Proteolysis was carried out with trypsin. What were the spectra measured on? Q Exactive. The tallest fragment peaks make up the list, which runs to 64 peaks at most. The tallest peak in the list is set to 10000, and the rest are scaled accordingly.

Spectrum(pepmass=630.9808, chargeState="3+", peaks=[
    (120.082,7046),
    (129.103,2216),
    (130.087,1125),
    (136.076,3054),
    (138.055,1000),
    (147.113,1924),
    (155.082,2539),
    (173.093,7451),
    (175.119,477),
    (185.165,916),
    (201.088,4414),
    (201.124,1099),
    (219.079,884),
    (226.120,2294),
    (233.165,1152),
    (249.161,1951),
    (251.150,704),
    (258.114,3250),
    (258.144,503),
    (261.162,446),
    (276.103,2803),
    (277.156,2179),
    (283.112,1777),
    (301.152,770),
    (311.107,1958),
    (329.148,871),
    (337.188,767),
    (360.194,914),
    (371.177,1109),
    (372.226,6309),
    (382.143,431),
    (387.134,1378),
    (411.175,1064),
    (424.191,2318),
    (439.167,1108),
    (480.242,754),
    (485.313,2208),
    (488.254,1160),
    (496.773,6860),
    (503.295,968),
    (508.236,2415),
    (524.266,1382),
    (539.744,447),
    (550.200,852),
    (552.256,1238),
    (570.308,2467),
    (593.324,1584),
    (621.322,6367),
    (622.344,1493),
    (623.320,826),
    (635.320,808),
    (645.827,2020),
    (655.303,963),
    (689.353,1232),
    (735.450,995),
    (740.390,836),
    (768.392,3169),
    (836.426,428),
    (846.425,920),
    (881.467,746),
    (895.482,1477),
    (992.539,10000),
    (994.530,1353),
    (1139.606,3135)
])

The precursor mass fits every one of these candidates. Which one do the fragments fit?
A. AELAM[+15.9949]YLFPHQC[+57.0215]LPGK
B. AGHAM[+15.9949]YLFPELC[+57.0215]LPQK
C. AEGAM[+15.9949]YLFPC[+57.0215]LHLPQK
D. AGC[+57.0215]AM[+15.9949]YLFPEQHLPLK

Answer: C, AEGAM[+15.9949]YLFPC[+57.0215]LHLPQK. Number of matched b and y ions: 2 for A, 3 for B, 11 for C and 2 for D.

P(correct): 99%
Peak annotations: y8 992.539 | a2 173.093 | Imm-F 120.082 | y8^2+ 496.773 | internal PC[+57.0215]LHL 621.322 | y3 372.226 | b2 201.088 | y9 1139.606 | Imm-Y 136.076 | internal GAM[+15.9949] 276.103 | y9^2+ 570.308 | internal PC[+57.0215]LH 508.236 | internal M[+15.9949]YL 424.191 | internal PQ 226.120 | y1-H2O 129.103 | y4 485.313 | internal YL 277.156 | internal M[+15.9949]Y 311.107 | internal YL-CO 249.161 | y1 147.113 | internal M[+15.9949]Y-CO 283.112 | y7 895.482 | internal C[+57.0215]LHL 524.266 | y8-NH3^2+ 488.254 | internal LF-CO 233.165 | y1-NH3 130.087 | internal PC[+57.0215]L 371.177 | internal GAM[+15.9949]Y 439.167 | y6 735.450 | internal AM[+15.9949] 219.079 | b4 329.148 | a4 301.152 | internal LH 251.150 | y2-NH3 258.144 | internal LF 261.162 | internal AM[+15.9949]Y 382.143